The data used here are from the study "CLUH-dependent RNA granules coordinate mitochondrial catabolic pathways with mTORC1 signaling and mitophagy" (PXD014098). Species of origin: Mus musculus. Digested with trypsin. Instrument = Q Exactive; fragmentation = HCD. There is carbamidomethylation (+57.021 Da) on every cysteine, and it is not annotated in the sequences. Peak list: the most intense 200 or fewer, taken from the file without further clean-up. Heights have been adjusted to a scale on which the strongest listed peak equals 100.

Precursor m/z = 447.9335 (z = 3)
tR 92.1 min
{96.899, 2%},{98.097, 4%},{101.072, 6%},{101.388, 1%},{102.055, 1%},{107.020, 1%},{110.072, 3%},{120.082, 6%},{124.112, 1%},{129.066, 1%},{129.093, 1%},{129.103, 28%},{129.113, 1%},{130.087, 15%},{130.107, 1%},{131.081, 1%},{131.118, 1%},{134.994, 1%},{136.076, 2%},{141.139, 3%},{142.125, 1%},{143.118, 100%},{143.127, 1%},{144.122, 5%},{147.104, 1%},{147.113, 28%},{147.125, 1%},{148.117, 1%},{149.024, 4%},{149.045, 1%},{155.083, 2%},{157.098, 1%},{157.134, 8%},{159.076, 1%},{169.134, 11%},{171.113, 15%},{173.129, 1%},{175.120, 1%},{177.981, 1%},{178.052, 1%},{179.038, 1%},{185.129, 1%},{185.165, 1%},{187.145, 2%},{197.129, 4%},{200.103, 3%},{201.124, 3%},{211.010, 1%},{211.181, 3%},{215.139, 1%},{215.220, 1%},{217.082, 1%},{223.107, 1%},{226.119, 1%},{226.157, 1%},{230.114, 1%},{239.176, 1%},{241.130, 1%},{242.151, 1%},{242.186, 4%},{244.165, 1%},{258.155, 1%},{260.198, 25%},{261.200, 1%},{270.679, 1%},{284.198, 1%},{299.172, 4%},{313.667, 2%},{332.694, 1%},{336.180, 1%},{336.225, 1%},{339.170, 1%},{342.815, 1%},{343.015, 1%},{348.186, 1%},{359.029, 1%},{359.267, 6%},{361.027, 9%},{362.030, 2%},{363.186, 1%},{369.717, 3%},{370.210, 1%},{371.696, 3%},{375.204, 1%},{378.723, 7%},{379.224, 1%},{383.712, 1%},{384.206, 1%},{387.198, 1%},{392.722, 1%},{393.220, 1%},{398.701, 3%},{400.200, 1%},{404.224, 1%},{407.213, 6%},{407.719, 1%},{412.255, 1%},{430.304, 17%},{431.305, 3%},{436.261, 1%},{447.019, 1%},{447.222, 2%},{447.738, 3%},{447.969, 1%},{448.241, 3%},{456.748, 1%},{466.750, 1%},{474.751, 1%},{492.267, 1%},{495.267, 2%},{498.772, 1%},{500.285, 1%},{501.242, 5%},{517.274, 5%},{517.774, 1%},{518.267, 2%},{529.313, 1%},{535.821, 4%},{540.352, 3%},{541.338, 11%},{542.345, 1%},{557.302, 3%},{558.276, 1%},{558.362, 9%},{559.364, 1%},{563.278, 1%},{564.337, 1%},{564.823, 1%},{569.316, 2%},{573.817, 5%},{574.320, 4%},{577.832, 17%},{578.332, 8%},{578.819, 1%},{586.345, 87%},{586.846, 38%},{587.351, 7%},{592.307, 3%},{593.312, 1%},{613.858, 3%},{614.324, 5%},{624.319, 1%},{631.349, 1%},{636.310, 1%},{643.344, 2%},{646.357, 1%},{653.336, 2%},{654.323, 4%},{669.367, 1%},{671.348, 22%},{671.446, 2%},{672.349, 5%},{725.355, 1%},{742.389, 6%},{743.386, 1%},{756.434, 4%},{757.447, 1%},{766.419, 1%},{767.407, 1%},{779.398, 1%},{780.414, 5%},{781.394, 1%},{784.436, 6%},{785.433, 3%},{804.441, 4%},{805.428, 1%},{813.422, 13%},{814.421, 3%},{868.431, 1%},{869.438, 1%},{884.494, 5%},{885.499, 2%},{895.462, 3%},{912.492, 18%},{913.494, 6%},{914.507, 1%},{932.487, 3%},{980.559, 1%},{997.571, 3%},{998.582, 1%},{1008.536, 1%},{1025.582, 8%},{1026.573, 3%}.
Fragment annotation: {"147.113": "y1+", "260.198": "y2+", "359.267": "y3+", "430.304": "y4+", "558.362": "y5+", "671.446": "y6+", "336.225": "y6++", "535.821": "y9++", "586.345": "y10++", "171.113": "b2+", "557.302": "b5+", "671.348": "b6+", "336.180": "b6++", "784.436": "b7+", "392.722": "b7++", "912.492": "b8+", "456.748": "b8++", "492.267": "b9++", "129.103": "y1-H2O+", "130.087": "y1-NH3+", "242.186": "y2-H2O+", "541.338": "y5-NH3+", "577.832": "y10-NH3++", "653.336": "b6-H2O+", "654.323": "b6-NH3+", "766.419": "b7-H2O+", "767.407": "b7-NH3+", "383.712": "b7-H2O++", "384.206": "b7-NH3++", "895.462": "b8-NH3+", "143.118": "a2+", "244.165": "a3+", "529.313": "a5+", "756.434": "a7+", "884.494": "a8+", "187.145": "int IT-CO", "197.129": "int IT-H2O", "200.103": "int QA", "215.139": "int IT", "242.151": "int LQ", "258.155": "int TR", "284.198": "int AVL", "299.172": "int QAV", "387.198": "int TRE", "412.255": "int LQAV", "500.285": "int ITRE", "501.242": "int TREN", "101.072": "Q immonium", "102.055": "E immonium", "129.113": "R immonium", "130.107": "y1-H2O+ iso1", "144.122": "a2+ iso1", "148.117": "y1+ iso1", "261.200": "y2+ iso1", "431.305": "y4+ iso1", "542.345": "y5-NH3+ iso1", "559.364": "y5+ iso1", "578.332": "y10-NH3++ iso1", "586.846": "y10++ iso1", "587.351": "y10++ iso2", "672.349": "b6+ iso1", "785.433": "b7+ iso1", "885.499": "a8+ iso1", "913.494": "b8+ iso1"}
Candidate sequences:
- GITRENLQAVLK (confidence 99%)
PTMs: none
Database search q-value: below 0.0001
Observed mass: 1340.779 Da
Order not fixed by the main ion series: G1-I2, R4-E5